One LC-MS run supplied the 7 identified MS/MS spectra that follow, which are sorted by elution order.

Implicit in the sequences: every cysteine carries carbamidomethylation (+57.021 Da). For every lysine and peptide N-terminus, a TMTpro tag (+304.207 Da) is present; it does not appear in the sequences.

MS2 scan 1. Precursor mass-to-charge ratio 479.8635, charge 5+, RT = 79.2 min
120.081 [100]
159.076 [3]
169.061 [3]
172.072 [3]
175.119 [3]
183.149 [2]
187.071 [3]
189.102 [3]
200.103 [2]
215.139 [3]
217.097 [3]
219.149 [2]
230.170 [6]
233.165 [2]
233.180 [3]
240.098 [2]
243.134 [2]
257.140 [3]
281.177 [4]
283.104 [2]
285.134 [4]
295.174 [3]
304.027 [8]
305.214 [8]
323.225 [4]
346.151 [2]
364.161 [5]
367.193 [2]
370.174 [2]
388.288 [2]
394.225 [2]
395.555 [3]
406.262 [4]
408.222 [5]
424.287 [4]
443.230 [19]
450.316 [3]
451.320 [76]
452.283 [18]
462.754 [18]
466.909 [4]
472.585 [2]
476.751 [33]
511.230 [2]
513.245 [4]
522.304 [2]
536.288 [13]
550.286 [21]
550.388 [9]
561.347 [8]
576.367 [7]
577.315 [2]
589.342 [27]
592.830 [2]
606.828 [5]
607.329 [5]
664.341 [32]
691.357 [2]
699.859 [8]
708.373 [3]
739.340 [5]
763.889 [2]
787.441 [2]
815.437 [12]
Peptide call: FHPEHFLDAQGNFVK selected as M+1
Confidence: almost certain, 99%
Fragment annotation:
120.081 [100] "immonium F"
159.076 [3] "int DA-CO"
169.061 [3] "?"
172.072 [3] "int GN"
175.119 [3] "?"
183.149 [2] "?"
187.071 [3] "int DA"
189.102 [3] "?"
200.103 [2] "int AQ"
215.139 [3] "?"
217.097 [3] "?"
219.149 [2] "?"
230.170 [6] "?"
233.165 [2] "?"
233.180 [3] "?"
240.098 [2] "?"
243.134 [2] "?"
257.140 [3] "int HF-CO"
281.177 [4] "?"
283.104 [2] "?"
285.134 [4] "int HF"
295.174 [3] "b2 2+"
304.027 [8] "?"
305.214 [8] "intact tag"
323.225 [4] "?"
346.151 [2] "int HPE-H2O"
364.161 [5] "int HPE"
367.193 [2] "b6 3+"
370.174 [2] "?"
388.288 [2] "?"
394.225 [2] "?"
395.555 [3] "?"
406.262 [4] "?"
408.222 [5] "b4 2+"
424.287 [4] "a1"
443.230 [19] "b8 3+"
450.316 [3] "?"
451.320 [76] "y1"
452.283 [18] "b1"
462.754 [18] "?"
466.909 [4] "b9 3+"
472.585 [2] "?"
476.751 [33] "b5 2+"
511.230 [2] "int PEHF"
513.245 [4] "int HFLD"
522.304 [2] "?"
536.288 [13] "?"
550.286 [21] "b6 2+"
550.388 [9] "y2"
561.347 [8] "a2"
576.367 [7] "?"
577.315 [2] "?"
589.342 [27] "b2"
592.830 [2] "?"
606.828 [5] "b7 2+"
607.329 [5] "b7 2+ isotope"
664.341 [32] "b8 2+"
691.357 [2] "?"
699.859 [8] "b9 2+"
708.373 [3] "?"
739.340 [5] "int PEHFLD"
763.889 [2] "b10 2+"
787.441 [2] "a4"
815.437 [12] "b4"

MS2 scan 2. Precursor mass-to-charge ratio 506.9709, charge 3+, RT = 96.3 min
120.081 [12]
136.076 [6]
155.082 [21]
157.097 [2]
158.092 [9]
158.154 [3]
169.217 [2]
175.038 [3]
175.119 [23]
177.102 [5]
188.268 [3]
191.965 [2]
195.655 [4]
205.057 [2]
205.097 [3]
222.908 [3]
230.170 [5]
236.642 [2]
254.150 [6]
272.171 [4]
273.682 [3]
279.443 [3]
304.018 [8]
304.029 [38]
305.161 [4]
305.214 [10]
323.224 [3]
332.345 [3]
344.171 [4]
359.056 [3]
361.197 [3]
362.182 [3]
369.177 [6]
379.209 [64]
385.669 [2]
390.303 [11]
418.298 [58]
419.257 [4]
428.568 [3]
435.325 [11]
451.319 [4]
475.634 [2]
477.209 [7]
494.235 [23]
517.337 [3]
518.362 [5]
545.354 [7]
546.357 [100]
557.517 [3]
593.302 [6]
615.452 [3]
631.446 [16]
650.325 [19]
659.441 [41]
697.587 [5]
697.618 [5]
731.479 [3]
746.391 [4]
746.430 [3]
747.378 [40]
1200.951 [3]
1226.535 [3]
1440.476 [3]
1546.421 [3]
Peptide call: LQLIPGVN(deam)GFR
Confidence: almost certain, 99%
Fragment annotation:
120.081 [12] "immonium F"
136.076 [6] "?"
155.082 [21] "int PG"
157.097 [2] "int GV"
158.092 [9] "y1-NH3"
158.154 [3] "?"
169.217 [2] "?"
175.038 [3] "?"
175.119 [23] "y1"
177.102 [5] "int GF-CO"
188.268 [3] "?"
191.965 [2] "?"
195.655 [4] "?"
205.057 [2] "?"
205.097 [3] "int GF"
222.908 [3] "?"
230.170 [5] "?"
236.642 [2] "?"
254.150 [6] "int PGV"
272.171 [4] "?"
273.682 [3] "?"
279.443 [3] "?"
304.018 [8] "?"
304.029 [38] "?"
305.161 [4] "y2-NH3"
305.214 [10] "intact tag"
323.224 [3] "?"
332.345 [3] "?"
344.171 [4] "?"
359.056 [3] "?"
361.197 [3] "y3-H2O"
362.182 [3] "y3-NH3"
369.177 [6] "int PGVN(deam)"
379.209 [64] "y3"
385.669 [2] "?"
390.303 [11] "a1"
418.298 [58] "b1"
419.257 [4] "?"
428.568 [3] "?"
435.325 [11] "?"
451.319 [4] "?"
475.634 [2] "?"
477.209 [7] "y4-NH3"
494.235 [23] "y4"
517.337 [3] "?"
518.362 [5] "a2"
545.354 [7] "?"
546.357 [100] "b2"
557.517 [3] "?"
593.302 [6] "y5"
615.452 [3] "?"
631.446 [16] "a3"
650.325 [19] "y6"
659.441 [41] "b3"
697.587 [5] "?"
697.618 [5] "?"
731.479 [3] "?"
746.391 [4] "?"
746.430 [3] "?"
747.378 [40] "y7"
1200.951 [3] "?"
1226.535 [3] "?"
1440.476 [3] "?"
1546.421 [3] "?"

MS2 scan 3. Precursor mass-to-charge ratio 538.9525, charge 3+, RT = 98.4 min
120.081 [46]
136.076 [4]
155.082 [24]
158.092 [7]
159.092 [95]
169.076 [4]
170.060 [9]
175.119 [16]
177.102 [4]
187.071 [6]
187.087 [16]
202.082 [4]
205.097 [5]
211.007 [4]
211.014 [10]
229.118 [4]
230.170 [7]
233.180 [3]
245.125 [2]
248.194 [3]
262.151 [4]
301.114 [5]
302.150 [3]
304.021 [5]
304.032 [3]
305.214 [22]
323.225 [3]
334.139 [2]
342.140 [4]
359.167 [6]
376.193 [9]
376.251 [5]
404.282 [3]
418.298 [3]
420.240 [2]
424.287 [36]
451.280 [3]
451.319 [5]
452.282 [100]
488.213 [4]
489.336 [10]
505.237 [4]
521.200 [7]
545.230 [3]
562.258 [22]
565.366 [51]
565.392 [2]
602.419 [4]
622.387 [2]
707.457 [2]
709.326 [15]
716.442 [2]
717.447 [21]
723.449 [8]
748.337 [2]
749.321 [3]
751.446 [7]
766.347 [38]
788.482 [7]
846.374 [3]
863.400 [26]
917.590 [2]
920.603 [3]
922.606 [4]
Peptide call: FLWPGFGENSR selected as M+1
Confidence: almost certain, 99%
Fragment annotation:
120.081 [46] "immonium F"
136.076 [4] "?"
155.082 [24] "int PG"
158.092 [7] "y1-NH3"
159.092 [95] "immonium W"
169.076 [4] "?"
170.060 [9] "?"
175.119 [16] "y1"
177.102 [4] "int GF-CO"
187.071 [6] "int GE"
187.087 [16] "?"
202.082 [4] "int NS"
205.097 [5] "int GF"
211.007 [4] "?"
211.014 [10] "?"
229.118 [4] "?"
230.170 [7] "?"
233.180 [3] "?"
245.125 [2] "y2-NH3"
248.194 [3] "?"
262.151 [4] "y2"
301.114 [5] "int GEN"
302.150 [3] "int PGF"
304.021 [5] "?"
304.032 [3] "?"
305.214 [22] "intact tag"
323.225 [3] "?"
334.139 [2] "int FGE"
342.140 [4] "?"
359.167 [6] "y3-NH3"
376.193 [9] "y3"
376.251 [5] "?"
404.282 [3] "?"
418.298 [3] "?"
420.240 [2] "?"
424.287 [36] "a1"
451.280 [3] "?"
451.319 [5] "?"
452.282 [100] "b1"
488.213 [4] "y4-NH3"
489.336 [10] "?"
505.237 [4] "y4"
521.200 [7] "?"
545.230 [3] "y5-NH3"
562.258 [22] "y5"
565.366 [51] "b2"
565.392 [2] "?"
602.419 [4] "?"
622.387 [2] "?"
707.457 [2] "?"
709.326 [15] "y6"
716.442 [2] "?"
717.447 [21] "?"
723.449 [8] "a3"
748.337 [2] "y7-H2O"
749.321 [3] "y7-NH3"
751.446 [7] "b3"
766.347 [38] "y7"
788.482 [7] "?"
846.374 [3] "y8-NH3"
863.400 [26] "y8"
917.590 [2] "?"
920.603 [3] "?"
922.606 [4] "?"

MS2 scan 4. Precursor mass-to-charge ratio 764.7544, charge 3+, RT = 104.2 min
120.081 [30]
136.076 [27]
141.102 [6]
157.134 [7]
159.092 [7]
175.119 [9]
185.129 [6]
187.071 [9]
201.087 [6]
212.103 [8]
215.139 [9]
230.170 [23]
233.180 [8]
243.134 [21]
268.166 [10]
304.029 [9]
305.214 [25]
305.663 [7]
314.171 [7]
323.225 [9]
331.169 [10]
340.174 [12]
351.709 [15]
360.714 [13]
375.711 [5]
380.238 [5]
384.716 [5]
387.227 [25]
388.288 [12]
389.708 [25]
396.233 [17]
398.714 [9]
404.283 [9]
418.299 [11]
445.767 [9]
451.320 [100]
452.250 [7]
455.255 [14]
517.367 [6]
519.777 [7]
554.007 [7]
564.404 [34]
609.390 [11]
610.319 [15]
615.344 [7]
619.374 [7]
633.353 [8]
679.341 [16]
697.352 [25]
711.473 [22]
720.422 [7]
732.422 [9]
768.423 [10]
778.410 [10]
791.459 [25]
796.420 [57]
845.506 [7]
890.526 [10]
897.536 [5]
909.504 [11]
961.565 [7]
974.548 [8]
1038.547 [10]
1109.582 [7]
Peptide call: M(ox)GTSVLEALGDGEFIK selected as M+1
Confidence: almost certain, 99%
Fragment annotation:
120.081 [30] "immonium F"
136.076 [27] "?"
141.102 [6] "?"
157.134 [7] "?"
159.092 [7] "?"
175.119 [9] "?"
185.129 [6] "?"
187.071 [9] "?"
201.087 [6] "?"
212.103 [8] "?"
215.139 [9] "?"
230.170 [23] "?"
233.180 [8] "?"
243.134 [21] "?"
268.166 [10] "?"
304.029 [9] "?"
305.214 [25] "intact tag"
305.663 [7] "?"
314.171 [7] "int LEA"
323.225 [9] "?"
331.169 [10] "?"
340.174 [12] "?"
351.709 [15] "?"
360.714 [13] "?"
375.711 [5] "?"
380.238 [5] "?"
384.716 [5] "?"
387.227 [25] "?"
388.288 [12] "?"
389.708 [25] "?"
396.233 [17] "?"
398.714 [9] "?"
404.283 [9] "?"
418.299 [11] "?"
445.767 [9] "?"
451.320 [100] "y1"
452.250 [7] "b1"
455.255 [14] "?"
517.367 [6] "?"
519.777 [7] "?"
554.007 [7] "?"
564.404 [34] "y2"
609.390 [11] "?"
610.319 [15] "b3"
615.344 [7] "?"
619.374 [7] "?"
633.353 [8] "b4-CH4SO"
679.341 [16] "b4-H2O"
697.352 [25] "b4"
711.473 [22] "y3"
720.422 [7] "?"
732.422 [9] "b5-CH4SO"
768.423 [10] "a5"
778.410 [10] "b5-H2O"
791.459 [25] "?"
796.420 [57] "b5"
845.506 [7] "b6-CH4SO"
890.526 [10] "?"
897.536 [5] "y5"
909.504 [11] "b6"
961.565 [7] "?"
974.548 [8] "b7-CH4SO"
1038.547 [10] "b7"
1109.582 [7] "b8"

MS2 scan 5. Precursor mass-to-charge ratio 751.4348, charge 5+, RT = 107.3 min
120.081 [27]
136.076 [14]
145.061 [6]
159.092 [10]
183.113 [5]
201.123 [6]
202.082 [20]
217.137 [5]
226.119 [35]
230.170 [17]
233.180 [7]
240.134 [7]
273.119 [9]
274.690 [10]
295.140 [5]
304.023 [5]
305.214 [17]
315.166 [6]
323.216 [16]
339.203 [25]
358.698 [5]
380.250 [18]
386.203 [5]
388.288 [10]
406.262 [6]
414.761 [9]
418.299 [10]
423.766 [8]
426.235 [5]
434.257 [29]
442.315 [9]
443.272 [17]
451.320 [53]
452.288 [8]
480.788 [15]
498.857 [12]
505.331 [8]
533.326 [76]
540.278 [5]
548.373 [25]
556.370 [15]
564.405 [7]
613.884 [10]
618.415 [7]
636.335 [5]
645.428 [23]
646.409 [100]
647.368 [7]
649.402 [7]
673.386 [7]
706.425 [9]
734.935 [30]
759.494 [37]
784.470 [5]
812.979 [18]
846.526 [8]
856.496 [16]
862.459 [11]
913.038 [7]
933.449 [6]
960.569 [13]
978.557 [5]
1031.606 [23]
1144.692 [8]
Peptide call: EVILSGGAINSPQLLMLSGVGNADDLKK selected as M+1
Confidence: almost certain, 98%
Fragment annotation:
120.081 [27] "?"
136.076 [14] "?"
145.061 [6] "int SG"
159.092 [10] "?"
183.113 [5] "int LS-H2O"
201.123 [6] "int LS"
202.082 [20] "int NS"
217.137 [5] "?"
226.119 [35] "int PQ"
230.170 [17] "?"
233.180 [7] "?"
240.134 [7] "?"
273.119 [9] "int SGGA"
274.690 [10] "?"
295.140 [5] "?"
304.023 [5] "?"
305.214 [17] "intact tag"
315.166 [6] "int INS"
323.216 [16] "?"
339.203 [25] "int PQL"
358.698 [5] "?"
380.250 [18] "?"
386.203 [5] "int AINS"
388.288 [10] "?"
406.262 [6] "a1"
414.761 [9] "?"
418.299 [10] "?"
423.766 [8] "?"
426.235 [5] "int SPQL"
434.257 [29] "b1"
442.315 [9] "y2 2+"
443.272 [17] "?"
451.320 [53] "y1"
452.288 [8] "int PQLL"
480.788 [15] "?"
498.857 [12] "y3 2+"
505.331 [8] "a2"
533.326 [76] "b2"
540.278 [5] "?"
548.373 [25] "?"
556.370 [15] "y4 2+"
564.405 [7] "?"
613.884 [10] "y5 2+"
618.415 [7] "a3"
636.335 [5] "?"
645.428 [23] "?"
646.409 [100] "b3"
647.368 [7] "?"
649.402 [7] "y6 2+"
673.386 [7] "?"
706.425 [9] "y7 2+"
734.935 [30] "y8 2+"
759.494 [37] "b4"
784.470 [5] "y9 2+"
812.979 [18] "y10 2+"
846.526 [8] "b5"
856.496 [16] "y11 2+"
862.459 [11] "?"
913.038 [7] "y12 2+"
933.449 [6] "?"
960.569 [13] "b7"
978.557 [5] "y13 2+"
1031.606 [23] "b8"
1144.692 [8] "b9"

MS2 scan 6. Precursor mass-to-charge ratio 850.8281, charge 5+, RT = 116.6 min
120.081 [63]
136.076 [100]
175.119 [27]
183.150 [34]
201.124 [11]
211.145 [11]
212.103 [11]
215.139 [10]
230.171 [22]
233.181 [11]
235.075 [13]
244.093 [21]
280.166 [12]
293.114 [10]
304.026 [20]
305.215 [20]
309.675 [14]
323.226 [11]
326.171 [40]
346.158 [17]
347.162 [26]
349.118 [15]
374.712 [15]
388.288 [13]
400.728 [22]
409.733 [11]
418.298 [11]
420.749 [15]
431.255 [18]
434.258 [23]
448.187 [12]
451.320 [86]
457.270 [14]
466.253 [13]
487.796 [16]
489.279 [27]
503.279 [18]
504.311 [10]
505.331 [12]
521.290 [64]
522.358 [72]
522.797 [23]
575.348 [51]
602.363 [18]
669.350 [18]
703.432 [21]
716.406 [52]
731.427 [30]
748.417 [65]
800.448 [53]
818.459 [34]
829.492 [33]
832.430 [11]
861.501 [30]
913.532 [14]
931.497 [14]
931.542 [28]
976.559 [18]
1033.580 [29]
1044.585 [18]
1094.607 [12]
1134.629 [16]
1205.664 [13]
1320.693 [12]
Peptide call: ESPLSLYNEELVSM(ox)NVQGDYEPIDATGFININSLR selected as M+2
Confidence: highly likely, 90%
Fragment annotation:
120.081 [63] "immonium F"
136.076 [100] "immonium Y"
175.119 [27] "y1"
183.150 [34] "int PL-CO"
201.124 [11] "int LS"
211.145 [11] "int PL"
212.103 [11] "?"
215.139 [10] "?"
230.171 [22] "?"
233.181 [11] "?"
235.075 [13] "int SM(ox)"
244.093 [21] "int NE"
280.166 [12] "?"
293.114 [10] "int YE"
304.026 [20] "?"
305.215 [20] "intact tag"
309.675 [14] "?"
323.226 [11] "?"
326.171 [40] "int PID"
346.158 [17] "?"
347.162 [26] "?"
349.118 [15] "int SM(ox)N"
374.712 [15] "?"
388.288 [13] "?"
400.728 [22] "?"
409.733 [11] "?"
418.298 [11] "?"
420.749 [15] "?"
431.255 [18] "?"
434.258 [23] "b1"
448.187 [12] "int VSM(ox)N"
451.320 [86] "?"
457.270 [14] "?"
466.253 [13] "?"
487.796 [16] "?"
489.279 [27] "y4"
503.279 [18] "b2-H2O"
504.311 [10] "?"
505.331 [12] "?"
521.290 [64] "b2"
522.358 [72] "?"
522.797 [23] "?"
575.348 [51] "?"
602.363 [18] "y5"
669.350 [18] "?"
703.432 [21] "a4"
716.406 [52] "y6"
731.427 [30] "b4"
748.417 [65] "?"
800.448 [53] "b5-H2O"
818.459 [34] "b5"
829.492 [33] "y7"
832.430 [11] "?"
861.501 [30] "?"
913.532 [14] "b6-H2O"
931.497 [14] "?"
931.542 [28] "b6"
976.559 [18] "y8"
1033.580 [29] "y9"
1044.585 [18] "?"
1094.607 [12] "b7"
1134.629 [16] "y10"
1205.664 [13] "y11"
1320.693 [12] "y12"

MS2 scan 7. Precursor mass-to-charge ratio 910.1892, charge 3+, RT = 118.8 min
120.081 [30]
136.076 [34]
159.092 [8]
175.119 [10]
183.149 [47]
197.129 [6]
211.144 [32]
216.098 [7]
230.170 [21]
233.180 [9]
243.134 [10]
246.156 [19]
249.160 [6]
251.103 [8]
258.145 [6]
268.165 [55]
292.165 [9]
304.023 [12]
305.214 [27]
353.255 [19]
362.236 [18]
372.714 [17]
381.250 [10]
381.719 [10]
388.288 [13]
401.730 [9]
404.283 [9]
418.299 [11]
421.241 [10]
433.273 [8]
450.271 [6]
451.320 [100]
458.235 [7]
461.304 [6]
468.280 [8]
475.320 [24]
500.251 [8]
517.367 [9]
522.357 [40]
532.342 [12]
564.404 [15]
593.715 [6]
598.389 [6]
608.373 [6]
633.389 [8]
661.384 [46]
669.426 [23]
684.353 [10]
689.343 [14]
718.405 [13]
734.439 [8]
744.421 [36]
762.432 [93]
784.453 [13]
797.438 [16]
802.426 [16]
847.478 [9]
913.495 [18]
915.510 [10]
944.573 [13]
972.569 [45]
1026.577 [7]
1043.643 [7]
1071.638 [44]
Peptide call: GIGETPIVPLGISYIEDFAK selected as M+1
Confidence: almost certain, 99%
Fragment annotation:
120.081 [30] "immonium F"
136.076 [34] "immonium Y"
159.092 [8] "?"
175.119 [10] "?"
183.149 [47] "int PI-CO"
197.129 [6] "int VP"
211.144 [32] "int PI"
216.098 [7] "?"
230.170 [21] "?"
233.180 [9] "?"
243.134 [10] "int IE"
246.156 [19] "?"
249.160 [6] "?"
251.103 [8] "int SY"
258.145 [6] "int GIS"
268.165 [55] "int PLG"
292.165 [9] "?"
304.023 [12] "?"
305.214 [27] "intact tag"
353.255 [19] "?"
362.236 [18] "b1"
372.714 [17] "?"
381.250 [10] "int PLGI"
381.719 [10] "?"
388.288 [13] "?"
401.730 [9] "?"
404.283 [9] "?"
418.299 [11] "?"
421.241 [10] "?"
433.273 [8] "?"
450.271 [6] "?"
451.320 [100] "y1"
458.235 [7] "?"
461.304 [6] "?"
468.280 [8] "int PLGIS"
475.320 [24] "b2"
500.251 [8] "?"
517.367 [9] "?"
522.357 [40] "y2"
532.342 [12] "b3"
564.404 [15] "?"
593.715 [6] "?"
598.389 [6] "?"
608.373 [6] "?"
633.389 [8] "a4"
661.384 [46] "b4"
669.426 [23] "y3"
684.353 [10] "?"
689.343 [14] "?"
718.405 [13] "?"
734.439 [8] "a5"
744.421 [36] "b5-H2O"
762.432 [93] "b5"
784.453 [13] "y4"
797.438 [16] "?"
802.426 [16] "?"
847.478 [9] "?"
913.495 [18] "y5"
915.510 [10] "?"
944.573 [13] "a7"
972.569 [45] "b7"
1026.577 [7] "y6"
1043.643 [7] "a8"
1071.638 [44] "b8"

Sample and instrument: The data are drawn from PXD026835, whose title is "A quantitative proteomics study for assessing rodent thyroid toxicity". The origin of the sample is Rattus norvegicus. Male Wistar rats were fed the direct thyroid toxicant propylthiouracil or the indirect toxicant phenytoin at two doses for 2 or 4 weeks, or 4 weeks plus 2 weeks recovery, with vehicle-diet controls, to study thyroid toxicity by multi-omics. Liver and thyroid proteomes were measured in TMTpro 16-plex mixes, each combining treatment groups, controls and a pooled reference. The runs here are the two fractions of one liver TMT mix. Tissue lysed in RIPA buffer with inhibitors; SP3 digestion with trypsin; TMTpro 16-plex labelling; two fractions; nano-LC (UltiMate 3000, NanoMate ESI) on Q Exactive HF, top-15 data-dependent acquisition. Experimental condition: strain: Wistar (RjHan:WI), male; material: liver; fraction: 2. The proteins were cleaved with trypsin. MS2 spectra: HCD, acquired on Q Exactive HF.